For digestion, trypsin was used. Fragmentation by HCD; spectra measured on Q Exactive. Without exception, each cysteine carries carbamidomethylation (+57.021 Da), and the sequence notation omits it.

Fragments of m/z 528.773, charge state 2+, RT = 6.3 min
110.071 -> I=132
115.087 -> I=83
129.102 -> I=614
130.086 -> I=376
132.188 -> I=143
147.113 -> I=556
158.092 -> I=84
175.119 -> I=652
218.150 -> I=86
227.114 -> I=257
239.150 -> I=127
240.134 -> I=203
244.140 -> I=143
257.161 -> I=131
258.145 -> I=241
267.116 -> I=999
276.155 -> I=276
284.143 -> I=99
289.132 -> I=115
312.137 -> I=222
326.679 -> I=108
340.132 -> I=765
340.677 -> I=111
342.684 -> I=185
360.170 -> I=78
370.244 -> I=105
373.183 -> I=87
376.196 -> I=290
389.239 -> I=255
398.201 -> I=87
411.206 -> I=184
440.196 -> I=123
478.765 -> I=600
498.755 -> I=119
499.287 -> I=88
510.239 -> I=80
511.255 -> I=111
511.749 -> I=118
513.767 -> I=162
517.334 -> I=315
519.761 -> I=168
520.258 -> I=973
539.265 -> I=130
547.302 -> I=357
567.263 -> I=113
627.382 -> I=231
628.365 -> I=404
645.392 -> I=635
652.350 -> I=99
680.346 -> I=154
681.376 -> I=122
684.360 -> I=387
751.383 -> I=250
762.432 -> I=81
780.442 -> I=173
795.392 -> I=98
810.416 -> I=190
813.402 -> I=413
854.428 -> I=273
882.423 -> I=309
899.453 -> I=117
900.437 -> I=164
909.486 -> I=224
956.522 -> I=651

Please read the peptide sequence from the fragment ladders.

Precursor (2+) at m/z 528.773: neutral mass 1055.531 Da.

Stepping through the y ions from the C-terminus, beginning from water plus a proton (19.018):
y1 175.119: +156.101 = R
y? 547.302: +372.183 = a stretch of undetermined residues
y? 684.360: +137.058 = H
y? 813.402: +129.042 = E
From: last y ion; to: whole peptide (MH+); difference: 243.14 = possibly D + K, or R + S (order not shown)

b ladder as read from the N-terminus, with a proton (1.007) as the base:
b2 244.140: +243.133 = possibly D + K, or R + S (order not shown)
b3 373.183: +129.043 = E
b4 510.239: +137.056 = H
b5 567.263: +57.024 = G
b6 680.346: +113.083 = L/I
b7 751.383: +71.037 = A
b8 882.423: +131.040 = M
Spacing between the final b ion and MH+ minus water: 156.11 = R

Reading, N- to C-terminus: [243.133 Da]EHGLAMR (unresolved stretches are given as masses). Read L as L or I.

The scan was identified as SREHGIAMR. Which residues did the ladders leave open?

SR weighs 243.133, for the gap of 243.133.
Total: 1055.529 Da calculated, 1055.531 Da from the precursor.

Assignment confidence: 0.99
Peak annotations:
110.071 → H immonium
158.092 → y1-NH3
175.119 → y1
227.114 → b2-NH3
244.140 → b2
289.132 → y2-NH3
340.677 → b6++
342.684 → y6++
360.170 → y3-NH3
373.183 → b3
376.196 → b7++
398.201 → y7-H2O++
510.239 → b4
519.761 → prec-H2O++
520.258 → prec-NH3++
539.265 → a5
547.302 → y5
567.263 → b5
652.350 → a6
680.346 → b6
684.360 → y6
751.383 → b7
795.392 → y7-H2O
813.402 → y7
854.428 → a8
882.423 → b8